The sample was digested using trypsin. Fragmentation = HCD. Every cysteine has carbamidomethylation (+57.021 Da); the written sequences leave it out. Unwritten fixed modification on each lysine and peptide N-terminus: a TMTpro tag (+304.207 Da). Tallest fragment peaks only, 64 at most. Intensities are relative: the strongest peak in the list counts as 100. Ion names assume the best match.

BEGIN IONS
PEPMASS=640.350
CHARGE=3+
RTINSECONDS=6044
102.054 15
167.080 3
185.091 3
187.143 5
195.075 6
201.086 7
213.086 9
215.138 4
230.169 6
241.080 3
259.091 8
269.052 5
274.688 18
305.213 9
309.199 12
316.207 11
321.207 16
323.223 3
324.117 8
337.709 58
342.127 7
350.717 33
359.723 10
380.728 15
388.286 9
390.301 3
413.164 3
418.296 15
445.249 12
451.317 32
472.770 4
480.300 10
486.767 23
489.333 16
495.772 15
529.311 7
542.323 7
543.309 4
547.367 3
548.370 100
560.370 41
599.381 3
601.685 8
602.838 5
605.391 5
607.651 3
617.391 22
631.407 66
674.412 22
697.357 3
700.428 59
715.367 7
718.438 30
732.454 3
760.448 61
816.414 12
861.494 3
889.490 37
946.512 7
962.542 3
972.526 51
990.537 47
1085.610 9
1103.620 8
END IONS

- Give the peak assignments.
  451.317: y(1)
548.370: y(2)
274.688: y(2)++
715.367: y(3)
816.414: y(4)
418.296: b(1)
489.333: b(2)
560.370: b(3)
631.407: b(4)
760.448: b(5)
889.490: b(6)
990.537: b(7)
1103.620: b(8)
617.391: y(3)-H3PO4
697.357: y(3)-H2O
309.199: y(3)-H3PO4++
718.438: y(4)-H3PO4
359.723: y(4)-H3PO4++
972.526: b(7)-H2O
1085.610: b(8)-H2O
390.301: a(1)
732.454: a(5)
861.494: a(6)
962.542: a(7)
187.143: internal-TI-CO
201.086: internal-AE
215.138: internal-TI
241.080: internal-EE-H2O
259.091: internal-EE
269.052: internal-TS[+79.9663]
102.054: Imm-E
305.213: tag ion

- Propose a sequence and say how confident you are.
  LAAAEETITS[+79.9663]PK - confident

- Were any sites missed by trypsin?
  No, none.

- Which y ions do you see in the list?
  y1, y2, y3 and y4.